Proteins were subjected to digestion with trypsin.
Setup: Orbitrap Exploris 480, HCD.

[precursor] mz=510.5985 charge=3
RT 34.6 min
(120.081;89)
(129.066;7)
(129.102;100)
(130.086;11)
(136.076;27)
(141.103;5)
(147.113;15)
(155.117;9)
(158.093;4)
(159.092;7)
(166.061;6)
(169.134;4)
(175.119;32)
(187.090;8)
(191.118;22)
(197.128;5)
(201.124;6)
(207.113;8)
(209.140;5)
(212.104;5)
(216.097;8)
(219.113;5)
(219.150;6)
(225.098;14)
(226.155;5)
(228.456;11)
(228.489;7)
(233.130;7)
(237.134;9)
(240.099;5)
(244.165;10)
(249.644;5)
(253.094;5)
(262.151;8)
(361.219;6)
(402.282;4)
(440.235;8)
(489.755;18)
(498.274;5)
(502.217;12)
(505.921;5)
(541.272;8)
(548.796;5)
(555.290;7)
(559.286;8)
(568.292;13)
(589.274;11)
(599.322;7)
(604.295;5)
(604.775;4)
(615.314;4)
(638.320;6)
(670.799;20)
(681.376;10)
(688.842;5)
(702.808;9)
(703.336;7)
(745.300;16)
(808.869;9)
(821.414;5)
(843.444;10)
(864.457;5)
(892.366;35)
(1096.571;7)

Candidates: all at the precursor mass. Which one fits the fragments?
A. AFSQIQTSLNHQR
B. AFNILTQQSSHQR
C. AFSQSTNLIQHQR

AFSQSTNLIQHQR, choice C.

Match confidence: 99%
Labelled peaks: y1 at 175.119; y3 at 440.235; y4 at 568.292; y5 at 681.376; y9 at 1096.571; y9++ at 548.796; b2 at 219.113; y1-NH3 at 158.093; a2 at 191.118; imm(F) at 120.081